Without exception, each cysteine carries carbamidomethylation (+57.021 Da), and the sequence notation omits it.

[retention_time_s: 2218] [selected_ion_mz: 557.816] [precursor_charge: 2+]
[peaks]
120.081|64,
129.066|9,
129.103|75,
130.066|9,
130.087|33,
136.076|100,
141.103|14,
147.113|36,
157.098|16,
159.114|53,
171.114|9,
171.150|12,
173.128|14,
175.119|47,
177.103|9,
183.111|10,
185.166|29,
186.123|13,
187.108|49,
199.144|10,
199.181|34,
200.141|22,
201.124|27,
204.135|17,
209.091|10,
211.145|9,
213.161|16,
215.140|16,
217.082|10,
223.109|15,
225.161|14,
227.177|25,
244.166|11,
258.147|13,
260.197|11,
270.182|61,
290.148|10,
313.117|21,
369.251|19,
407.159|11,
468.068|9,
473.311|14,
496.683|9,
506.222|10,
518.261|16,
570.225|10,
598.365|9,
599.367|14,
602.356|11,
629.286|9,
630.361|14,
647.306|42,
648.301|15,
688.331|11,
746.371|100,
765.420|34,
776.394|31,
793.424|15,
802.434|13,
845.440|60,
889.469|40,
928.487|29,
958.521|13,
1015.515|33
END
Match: GVIVVEVEDR
Match probability: 90%
Theoretical neutral mass: 1113.6030 Da; Matched intensity: 30%; Bonds covered: 7 of 9; Protein match: Translational activator of cytochrome c oxidase 1 (TACO1, Q9BSH4); Protein positions: 187-196
Interpreted peaks:
a2 129.103
b2 157.098
y1 175.119
b3 270.182
y2 290.148
b4 369.251
y4 518.261
y5-H2O 629.286
y5 647.306
y6 746.371
y7 845.440
y8 958.521
Probable co-eluting peptide: VSYYENVIK (2+, m/z 557.80): y1 147.113, b2 187.108, y2 260.197, y4 473.311, y5 602.356, y6 765.420, y7 928.487, y8 1015.515

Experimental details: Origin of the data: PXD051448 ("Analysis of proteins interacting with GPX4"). Organism: Homo sapiens. The digestion used trypsin. The peptide ions were fragmented by HCD; the mass spectrometer was LTQ Orbitrap.